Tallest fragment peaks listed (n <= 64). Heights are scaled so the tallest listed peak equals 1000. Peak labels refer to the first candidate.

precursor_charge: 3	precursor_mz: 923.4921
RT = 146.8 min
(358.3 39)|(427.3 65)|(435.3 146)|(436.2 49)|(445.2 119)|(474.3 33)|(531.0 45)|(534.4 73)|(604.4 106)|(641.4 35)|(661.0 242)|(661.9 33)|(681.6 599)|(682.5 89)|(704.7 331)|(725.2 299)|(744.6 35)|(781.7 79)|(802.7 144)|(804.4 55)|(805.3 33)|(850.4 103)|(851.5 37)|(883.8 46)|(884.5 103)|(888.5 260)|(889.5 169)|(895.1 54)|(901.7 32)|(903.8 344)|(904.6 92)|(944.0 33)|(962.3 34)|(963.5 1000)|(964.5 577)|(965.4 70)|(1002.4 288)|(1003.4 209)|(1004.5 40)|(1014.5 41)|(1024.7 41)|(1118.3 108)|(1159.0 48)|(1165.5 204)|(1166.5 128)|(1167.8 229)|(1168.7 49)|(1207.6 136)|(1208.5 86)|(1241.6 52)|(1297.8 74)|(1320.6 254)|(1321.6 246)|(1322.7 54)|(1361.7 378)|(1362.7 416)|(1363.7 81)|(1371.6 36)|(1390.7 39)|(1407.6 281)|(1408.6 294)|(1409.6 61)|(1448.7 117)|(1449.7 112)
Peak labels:
y3 435.3
y4 534.4
y7 888.5
y7(2+) 445.2
y8 1002.4
y9 1165.5
y11 1361.7
y11(2+) 681.6
y12 1448.7
y12(2+) 725.2
y15(2+) 903.8
b5 850.4
b6 963.5
b8 1207.6
b8(2+) 604.4
b9 1320.6
b9(2+) 661.0
b10 1407.6
b10(2+) 704.7
b12(2+) 802.7
b13(2+) 883.8
b17(2+) 1118.3
b18(2+) 1167.8
b20(2+) 1297.8
b10-NH3 1390.7
y3 13C 436.2
b5 13C 851.5
y7 13C 889.5
b6 13C 964.5
y8 13C 1003.4
y9 13C 1166.5
b8 13C 1208.5
b9 13C 1321.6
b10 13C 1408.6
y12 13C 1449.7
Peptide: [TMT6plex]-NYVEDIPFLSPVYNPQEVFIR - 99%
Share of listed intensity explained: 81%
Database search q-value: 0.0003
Protein match: Lysophosphatidic acid phosphatase type 6 (Acp6, Q8BP40)
Residues the ladder does not order: N1-D5, P7-F8, P11-V12, P15-E17, F19-I20

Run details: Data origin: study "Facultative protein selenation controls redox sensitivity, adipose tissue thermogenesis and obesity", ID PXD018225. The material is from Mus musculus. Enzyme used for proteolysis: trypsin. Instrument used: LTQ Orbitrap Velos. Fragmentation used: CID. Low-resolution MS/MS; allow 0.5 m/z on fragment masses.